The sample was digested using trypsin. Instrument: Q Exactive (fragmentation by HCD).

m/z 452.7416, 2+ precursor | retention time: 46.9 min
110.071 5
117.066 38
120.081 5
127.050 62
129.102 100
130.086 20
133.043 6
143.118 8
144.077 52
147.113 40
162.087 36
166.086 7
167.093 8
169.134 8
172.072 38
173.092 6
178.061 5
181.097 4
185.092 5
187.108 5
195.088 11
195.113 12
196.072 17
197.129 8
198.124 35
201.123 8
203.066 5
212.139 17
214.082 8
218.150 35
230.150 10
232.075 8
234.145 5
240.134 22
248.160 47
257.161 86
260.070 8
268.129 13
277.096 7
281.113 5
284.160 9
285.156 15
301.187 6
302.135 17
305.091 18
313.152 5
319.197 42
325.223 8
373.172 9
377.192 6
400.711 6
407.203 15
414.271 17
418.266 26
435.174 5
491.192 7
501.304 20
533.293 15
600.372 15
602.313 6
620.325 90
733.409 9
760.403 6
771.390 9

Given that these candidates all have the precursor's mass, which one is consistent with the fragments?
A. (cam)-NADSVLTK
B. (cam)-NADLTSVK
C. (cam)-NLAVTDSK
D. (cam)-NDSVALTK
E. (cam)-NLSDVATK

The peptide is (cam)-NLSDVATK (E). Totals of matched b and y ions: 4 for A, 3 for B, 6 for C, 4 for D and 9 for E.

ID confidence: probable
Fragment ions: {"y1-18": 129.102, "y1-17": 130.086, "a1": 144.077, "y1": 147.113, "b1": 172.072, "internal AT": 173.092, "y4-17^2": 201.123, "internal SD": 203.066, "y2-18": 230.150, "y2": 248.160, "a2": 257.161, "b2-17": 268.129, "b2": 285.156, "y3-18": 301.187, "internal SDV": 302.135, "y3": 319.197, "internal SDVA": 373.172, "y4": 418.266, "y5": 533.293, "y6-18": 602.313, "y6": 620.325, "y7": 733.409}